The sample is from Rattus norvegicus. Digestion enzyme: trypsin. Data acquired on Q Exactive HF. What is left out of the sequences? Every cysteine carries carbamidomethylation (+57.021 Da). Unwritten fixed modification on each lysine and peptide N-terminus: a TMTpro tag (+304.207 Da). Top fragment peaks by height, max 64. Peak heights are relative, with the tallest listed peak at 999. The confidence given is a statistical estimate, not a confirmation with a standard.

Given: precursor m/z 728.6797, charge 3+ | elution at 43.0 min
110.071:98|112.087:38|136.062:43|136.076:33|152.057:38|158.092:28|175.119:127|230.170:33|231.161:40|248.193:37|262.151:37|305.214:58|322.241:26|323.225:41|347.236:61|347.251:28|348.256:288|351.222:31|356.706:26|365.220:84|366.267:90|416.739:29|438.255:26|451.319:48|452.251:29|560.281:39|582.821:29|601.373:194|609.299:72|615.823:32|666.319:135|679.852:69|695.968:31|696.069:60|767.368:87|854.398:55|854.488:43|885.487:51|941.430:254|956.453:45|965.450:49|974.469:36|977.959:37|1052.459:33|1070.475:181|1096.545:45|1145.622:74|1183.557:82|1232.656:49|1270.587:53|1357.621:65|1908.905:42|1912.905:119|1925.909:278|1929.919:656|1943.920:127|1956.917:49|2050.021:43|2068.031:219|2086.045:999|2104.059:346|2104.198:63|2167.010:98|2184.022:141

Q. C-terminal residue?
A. Residue: arginine (R).

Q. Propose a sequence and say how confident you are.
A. RAS[Phospho]QSSLESSTGPSYSR
Confidence: 98%

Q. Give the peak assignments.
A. {"112.09": "imm. R-NH3", "136.08": "imm. Y", "158.09": "y1-NH3", "175.12": "y1", "231.16": "b1++", "262.15": "y2", "305.21": "cleaved tag", "365.22": "b4-H3PO4++", "452.25": "b6-H3PO4++", "601.37": "b3-H3PO4", "609.30": "y5", "666.32": "y6", "767.37": "y7", "854.40": "y8", "941.43": "y9", "1052.46": "y10-H2O", "1070.48": "y10", "1096.55": "b7-H2O", "1145.62": "b8-H3PO4", "1183.56": "y11", "1232.66": "b9-H3PO4", "1270.59": "y12", "1357.62": "y13", "2184.02": "precursor"}

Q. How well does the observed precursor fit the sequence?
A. With a calculated m/z of 728.6800, the error comes to -0.4 ppm.

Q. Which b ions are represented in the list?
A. b1.